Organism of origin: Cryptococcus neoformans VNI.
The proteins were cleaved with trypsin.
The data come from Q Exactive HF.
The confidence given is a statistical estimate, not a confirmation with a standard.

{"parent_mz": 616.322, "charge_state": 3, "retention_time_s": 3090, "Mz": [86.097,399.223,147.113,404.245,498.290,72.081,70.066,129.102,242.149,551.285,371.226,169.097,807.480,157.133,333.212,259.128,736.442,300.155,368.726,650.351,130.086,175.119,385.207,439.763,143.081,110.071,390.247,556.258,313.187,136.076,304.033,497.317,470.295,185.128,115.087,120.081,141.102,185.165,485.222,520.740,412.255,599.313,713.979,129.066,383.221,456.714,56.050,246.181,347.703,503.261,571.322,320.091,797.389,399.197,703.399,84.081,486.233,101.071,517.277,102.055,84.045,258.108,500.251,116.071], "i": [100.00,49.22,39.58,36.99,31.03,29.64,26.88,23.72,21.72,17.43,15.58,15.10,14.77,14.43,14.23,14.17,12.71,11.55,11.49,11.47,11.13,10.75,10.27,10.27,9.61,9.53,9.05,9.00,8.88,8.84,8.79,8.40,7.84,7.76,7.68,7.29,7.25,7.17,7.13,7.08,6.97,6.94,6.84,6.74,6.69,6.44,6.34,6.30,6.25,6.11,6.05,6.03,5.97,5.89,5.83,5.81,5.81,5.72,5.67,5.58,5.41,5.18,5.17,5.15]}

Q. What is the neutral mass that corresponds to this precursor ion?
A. Taking the proton mass 1.00728 off the m/z and then multiplying by 3 gives 1845.944 Da.

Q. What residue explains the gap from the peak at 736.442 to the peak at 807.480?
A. Spacing 71.038 -> alanine (A), residue mass 71.037.

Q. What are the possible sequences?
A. {"LNRLPAAAAGDM[Oxidation]VM[Oxidation]ASVK": 0.99}

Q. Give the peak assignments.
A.
ion	m/z
imm P	70.066
imm V	72.081
imm K-NH3	84.081
imm L/I	86.097
internal-AG-CO	101.071
internal-AA-CO	115.087
internal-AG	129.066
y1-H2O	129.102
y1-NH3	130.086
internal-PA-CO	141.102
internal-AA	143.081
y1	147.113
internal-PA	169.097
y2	246.181
internal-GDM[Oxidation]	320.091
y3	333.212
b7(2+)	368.726
y7(2+)	399.197
y4	404.245
b9(2+)	439.763
y8(2+)	456.714
y9(2+)	485.222
b4	497.317
b11-NH3(2+)	517.277
y10(2+)	520.740
y5	551.285
y11(2+)	556.258
y6	650.351
b7	736.442
y7	797.389
b8	807.480

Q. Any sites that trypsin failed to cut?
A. 1, namely after R3.